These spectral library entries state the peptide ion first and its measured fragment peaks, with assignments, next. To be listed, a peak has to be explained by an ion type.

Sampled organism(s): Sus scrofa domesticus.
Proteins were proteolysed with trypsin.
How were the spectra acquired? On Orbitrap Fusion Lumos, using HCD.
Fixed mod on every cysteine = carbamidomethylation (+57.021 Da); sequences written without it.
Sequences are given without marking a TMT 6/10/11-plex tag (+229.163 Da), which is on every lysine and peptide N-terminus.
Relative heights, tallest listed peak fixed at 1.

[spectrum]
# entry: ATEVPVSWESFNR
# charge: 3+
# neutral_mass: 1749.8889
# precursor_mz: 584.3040
531.2980,1.00 [b3] 630.3665,0.79 [b4] 925.4153,0.36 [y7]
523.2624,0.26 [y4] 652.3049,0.21 [y5] 230.1700,0.21 [cleaved tag]
602.3715,0.19 [a4] 503.3033,0.18 [a3] 159.0916,0.18 [imm W]
169.1335,0.13 [int. VP-CO] 838.3834,0.13 [y6] 402.2555,0.12 [b2]
175.1189,0.11 [y1] 301.2073,0.09 [b1] 246.1236,0.09 [int. SW-CO]
1024.4832,0.08 [y8] 272.1353,0.08 [y2-NH3] 274.1185,0.08 [int. SW]
120.0808,0.07 [imm F] 727.4189,0.05 [b5] 634.2943,0.05 [y5-H2O]
436.2303,0.05 [y3] 197.1283,0.05 [int. VP] 207.1127,0.05 [int. SF-CO]
1121.5356,0.05 [y9] 284.1604,0.05 [int. PVS] 826.4877,0.05 [b6]
513.2875,0.05 [b3-H2O] 895.5082,0.04 [b7-H2O] 266.1499,0.04 [int. PVS-H2O]
506.2361,0.04 [y4-NH3] 907.4044,0.03 [y7-H2O] 273.2123,0.03 [a1]
403.1614,0.03 [int. SWE] 419.2039,0.03 [y3-NH3] 158.0923,0.03 [y1-NH3]
384.2447,0.02 [b2-H2O] 374.2602,0.02 [a2] 913.5187,0.02 [b7]
289.1619,0.02 [y2] 235.1076,0.02 [int. SF] 908.3918,0.02 [y7-NH3]
798.4922,0.02 [a6] 316.1291,0.02 [int. WE] 262.1184,0.02 [int. FN]
635.2791,0.02 [y5-NH3]
How sure: 0.99

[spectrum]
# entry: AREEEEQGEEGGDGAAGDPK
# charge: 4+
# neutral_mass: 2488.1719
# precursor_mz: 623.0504
473.3280,1.00 [y2] 644.3036,0.37 [b9 2+] 851.8698,0.32 [b14 2+]
376.2753,0.31 [y1] 823.3589,0.29 [b13 2+] 237.1674,0.24 [y2 2+]
708.8245,0.22 [b10 2+] 230.1696,0.20 [cleaved tag] 551.2713,0.16 [b7 2+]
579.7824,0.12 [b8 2+] 645.3761,0.10 [y4] 737.3350,0.10 [b11 2+]
487.2430,0.10 [b6 2+] 765.8458,0.07 [b12 2+] 230.0766,0.07 [int. GGD]
694.8273,0.06 [y13 2+] 814.3538,0.06 [b13-H2O 2+] 973.4766,0.06 [b6]
537.2740,0.05 [y10 2+] 244.0923,0.05 [int. EGG] 887.3871,0.05 [b15 2+]
843.3652,0.04 [b14-H2O 2+ isotope] 716.4120,0.04 [y5] 699.8195,0.04 [b10-H2O 2+]
756.8408,0.04 [b12-H2O 2+] 173.0553,0.04 [int. GD] 728.8296,0.04 [b11-H2O 2+ isotope]
635.2985,0.03 [b9-H2O 2+] 842.8652,0.03 [b14-H2O 2+] 728.3297,0.03 [b11-H2O 2+]
1101.5353,0.03 [b7] 588.3549,0.03 [y3] 422.7214,0.03 [b5 2+]
571.2698,0.03 [b8-NH3 2+] 698.3650,0.03 [b4-NH3] 844.4349,0.03 [b5]
358.2002,0.03 [b4 2+] 1288.6001,0.03 [b9 isotope] 685.8217,0.03 [y13-H2O 2+]
1287.5981,0.02 [b9] 187.0707,0.02 [int. GE] 956.4495,0.02 [b6-NH3]
715.3921,0.02 [b4] 827.4077,0.02 [b5-NH3]
How sure: 0.99

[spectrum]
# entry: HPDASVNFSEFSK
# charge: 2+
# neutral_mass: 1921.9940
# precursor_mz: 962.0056
230.1698,1.00 [cleaved tag] 367.2289,0.24 [b1] 339.2338,0.24 [a1]
376.2754,0.12 [y1] 579.3082,0.11 [b3] 610.3759,0.10 [y3]
463.3073,0.10 [y2] 284.1236,0.08 [int. PDA] 826.4494,0.07 [y5]
371.1559,0.05 [int. PDAS] 1087.5563,0.05 [y7] 973.5165,0.04 [y6]
110.0712,0.04 [imm H] 739.4172,0.03 [y4] 737.3762,0.03 [b5]
719.3663,0.02 [b5-H2O] 808.4436,0.02 [y5-H2O] 950.4849,0.02 [b7]
650.3436,0.02 [b4] 1556.7808,0.02 [y12] 584.2672,0.02 [int. PDASVN]
301.1497,0.01 [int. SVN] 1344.6952,0.01 [y10] 349.1504,0.01 [int. NFS]
How sure: 0.99